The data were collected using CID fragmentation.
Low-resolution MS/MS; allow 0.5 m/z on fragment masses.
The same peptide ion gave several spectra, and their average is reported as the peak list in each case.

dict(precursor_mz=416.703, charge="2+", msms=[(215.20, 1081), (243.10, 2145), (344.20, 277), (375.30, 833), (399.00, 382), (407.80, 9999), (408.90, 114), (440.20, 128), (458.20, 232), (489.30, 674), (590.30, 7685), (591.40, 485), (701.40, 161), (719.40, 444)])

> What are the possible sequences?
IETNPCR (near certain)

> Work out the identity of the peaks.
* 215.20 = a2
* 243.10 = b2
* 344.20 = b3
* 375.30 = y3
* 407.80 = precursor-H2O++
* 440.20 = b4-H2O
* 458.20 = b4
* 489.30 = y4
* 590.30 = y5
* 591.40 = y5 13C
* 701.40 = y6-H2O
* 719.40 = y6